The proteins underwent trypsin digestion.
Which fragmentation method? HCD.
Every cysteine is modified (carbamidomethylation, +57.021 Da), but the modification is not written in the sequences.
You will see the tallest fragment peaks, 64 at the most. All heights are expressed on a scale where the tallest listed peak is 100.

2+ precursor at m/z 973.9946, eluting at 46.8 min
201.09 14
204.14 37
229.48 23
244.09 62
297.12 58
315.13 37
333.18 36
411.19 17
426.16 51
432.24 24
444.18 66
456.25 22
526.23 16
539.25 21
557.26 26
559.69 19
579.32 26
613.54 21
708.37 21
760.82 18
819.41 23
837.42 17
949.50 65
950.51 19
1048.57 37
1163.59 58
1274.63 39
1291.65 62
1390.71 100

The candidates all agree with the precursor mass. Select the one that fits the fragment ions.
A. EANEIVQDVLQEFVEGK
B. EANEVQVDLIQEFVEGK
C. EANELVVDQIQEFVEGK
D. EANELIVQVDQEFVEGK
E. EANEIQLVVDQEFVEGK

A.

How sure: very strong
Assignments: 204.14 y2 | 333.18 y3 | 432.24 y4 | 579.32 y5 | 708.37 y6 | 949.50 y8 | 1048.57 y9 | 1163.59 y10 | 1291.65 y11 | 1390.71 y12 | 201.09 b2 | 315.13 b3 | 444.18 b4 | 557.26 b5 | 1274.63 y11-NH3 | 297.12 b3-H2O | 426.16 b4-H2O | 539.25 b5-H2O | 244.09 NE internal | 456.25 NEIV internal